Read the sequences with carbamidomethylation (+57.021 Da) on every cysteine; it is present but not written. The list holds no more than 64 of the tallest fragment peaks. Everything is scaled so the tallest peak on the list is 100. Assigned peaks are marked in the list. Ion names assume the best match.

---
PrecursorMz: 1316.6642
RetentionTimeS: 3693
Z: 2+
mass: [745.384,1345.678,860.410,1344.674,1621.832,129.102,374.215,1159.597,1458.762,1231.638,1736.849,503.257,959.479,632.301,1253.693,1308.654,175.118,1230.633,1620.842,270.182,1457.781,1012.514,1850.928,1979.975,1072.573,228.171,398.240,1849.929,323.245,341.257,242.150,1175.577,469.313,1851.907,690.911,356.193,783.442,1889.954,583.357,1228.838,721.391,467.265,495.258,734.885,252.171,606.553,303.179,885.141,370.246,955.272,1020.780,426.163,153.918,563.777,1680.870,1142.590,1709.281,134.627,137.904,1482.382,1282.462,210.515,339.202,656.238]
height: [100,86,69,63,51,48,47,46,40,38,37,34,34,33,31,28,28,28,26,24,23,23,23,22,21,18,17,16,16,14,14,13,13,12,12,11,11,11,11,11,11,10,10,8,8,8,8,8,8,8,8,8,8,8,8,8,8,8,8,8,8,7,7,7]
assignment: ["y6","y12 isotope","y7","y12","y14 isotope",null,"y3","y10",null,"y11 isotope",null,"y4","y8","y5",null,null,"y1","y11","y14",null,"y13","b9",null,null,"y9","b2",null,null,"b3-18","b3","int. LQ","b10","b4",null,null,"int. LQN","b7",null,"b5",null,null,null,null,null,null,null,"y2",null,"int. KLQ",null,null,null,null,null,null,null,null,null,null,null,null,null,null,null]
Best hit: VKLQNAENDYINASLVDIEEAQR (99%)
Mods: none | Cleavages seen: 19 of 22 | Source protein: Tyrosine-protein phosphatase non-receptor type 2 (PTPN2, P17706) | Position in protein: 59-81 | Residues the ladder does not order: V1-K2, A6-E7, N8-D9

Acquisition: Taxon: Homo sapiens. Experimental condition: clinical group: histologically normal; time: fetal; material: ovary; extract: basic reversed-phase peptide fractionation; method: basic reversed-phase fractionation, LTQ Orbitrap Elite; fraction: 06. enzyme=trypsin. Fragmentation by HCD.